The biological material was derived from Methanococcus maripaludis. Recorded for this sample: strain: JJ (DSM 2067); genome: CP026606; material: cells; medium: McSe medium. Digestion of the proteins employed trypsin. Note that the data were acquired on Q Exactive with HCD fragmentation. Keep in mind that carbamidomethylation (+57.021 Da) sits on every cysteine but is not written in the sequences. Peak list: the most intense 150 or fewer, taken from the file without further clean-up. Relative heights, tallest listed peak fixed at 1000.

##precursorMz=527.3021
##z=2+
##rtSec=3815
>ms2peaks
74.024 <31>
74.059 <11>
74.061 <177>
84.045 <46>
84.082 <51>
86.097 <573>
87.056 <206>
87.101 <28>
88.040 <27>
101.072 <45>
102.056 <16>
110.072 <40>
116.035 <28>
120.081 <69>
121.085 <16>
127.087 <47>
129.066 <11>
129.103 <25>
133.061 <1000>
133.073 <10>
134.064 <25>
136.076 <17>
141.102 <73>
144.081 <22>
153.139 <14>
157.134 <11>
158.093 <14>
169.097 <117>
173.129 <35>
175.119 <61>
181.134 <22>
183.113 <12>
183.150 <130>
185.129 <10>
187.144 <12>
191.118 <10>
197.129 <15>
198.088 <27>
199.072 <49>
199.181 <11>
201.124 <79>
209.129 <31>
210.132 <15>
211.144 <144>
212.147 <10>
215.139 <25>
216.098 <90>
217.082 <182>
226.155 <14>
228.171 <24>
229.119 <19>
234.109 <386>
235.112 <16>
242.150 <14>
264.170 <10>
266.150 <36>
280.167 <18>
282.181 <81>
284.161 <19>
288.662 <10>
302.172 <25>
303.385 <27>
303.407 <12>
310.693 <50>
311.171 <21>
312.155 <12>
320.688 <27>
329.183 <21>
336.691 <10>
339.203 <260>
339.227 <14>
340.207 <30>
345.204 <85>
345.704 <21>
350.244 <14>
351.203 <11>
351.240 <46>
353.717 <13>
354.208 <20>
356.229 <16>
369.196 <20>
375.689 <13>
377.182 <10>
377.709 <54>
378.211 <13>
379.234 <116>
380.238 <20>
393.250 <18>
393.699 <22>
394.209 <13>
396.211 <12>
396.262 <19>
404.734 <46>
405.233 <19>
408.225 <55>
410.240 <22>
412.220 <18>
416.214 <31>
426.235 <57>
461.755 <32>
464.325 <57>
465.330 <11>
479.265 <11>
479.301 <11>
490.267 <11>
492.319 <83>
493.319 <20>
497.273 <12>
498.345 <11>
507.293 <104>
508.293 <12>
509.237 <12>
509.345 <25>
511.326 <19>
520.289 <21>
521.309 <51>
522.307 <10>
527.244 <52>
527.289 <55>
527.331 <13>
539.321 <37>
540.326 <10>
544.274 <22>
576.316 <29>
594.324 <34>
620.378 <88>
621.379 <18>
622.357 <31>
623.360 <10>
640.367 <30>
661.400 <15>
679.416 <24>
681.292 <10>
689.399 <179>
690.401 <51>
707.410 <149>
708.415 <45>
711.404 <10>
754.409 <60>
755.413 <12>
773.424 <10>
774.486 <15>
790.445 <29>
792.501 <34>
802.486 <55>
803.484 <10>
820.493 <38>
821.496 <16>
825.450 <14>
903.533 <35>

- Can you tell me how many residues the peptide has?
  It contains 10 residues.

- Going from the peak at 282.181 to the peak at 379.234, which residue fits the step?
  The separation is 97.053, consistent with proline (P) at residue mass 97.053.

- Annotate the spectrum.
  74.061	imm(T)
84.045	imm(Q-NH3)
86.097	imm(L/I)
87.056	imm(N)
87.101	imm(L/I) 13C
101.072	imm(Q)
116.035	y1-NH3
133.061	y1
134.064	y1 13C
141.102	internal PA-CO
169.097	internal PA
173.129	internal SL-CO
183.113	internal SL-H2O
183.150	a2
187.144	internal LT-CO
197.129	internal LT-H2O
201.124	internal SL
211.144	b2
212.147	b2 13C
215.139	internal LT
216.098	y2-H2O
217.082	y2-NH3
234.109	y2
235.112	y2 13C
242.150	internal IQ
264.170	b3-H2O
266.150	internal PAP
282.181	b3
284.161	internal SLT-H2O
302.172	internal SLT
329.183	y3-H2O
339.203	internal PIQ
340.207	internal PIQ 13C
351.240	a4
379.234	b4
380.238	b4 13C
410.240	internal APIQ
416.214	y4-H2O
426.235	internal PIQS
464.325	a5
465.330	a5 13C
492.319	b5
493.319	b5 13C
507.293	internal PAPIQ
508.293	internal PAPIQ 13C
539.321	internal PIQSL
540.326	internal PIQSL 13C
544.274	y5-H2O
594.324	internal PAPIQS
620.378	b6
621.379	b6 13C
640.367	internal PIQSLT
679.416	a7
689.399	b7-H2O
690.401	b7-H2O 13C
707.410	b7
708.415	b7 13C
754.409	y7-H2O
755.413	y7-H2O 13C
792.501	a8
802.486	b8-H2O
803.484	b8-H2O 13C
820.493	b8
821.496	b8 13C
825.450	y8-H2O
903.533	b9-H2O

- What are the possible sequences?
  IPAPIQSLTN (confident, 99%)

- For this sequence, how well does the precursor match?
  Taking 527.3006 as the calculated m/z, the error equals +2.9 ppm.

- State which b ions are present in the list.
  b2, b3, b4, b5, b6, b7 and b8.

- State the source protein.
  UPF0210 protein MMP1427 (MMP1427, Q6LXC5), residues 449 to 458.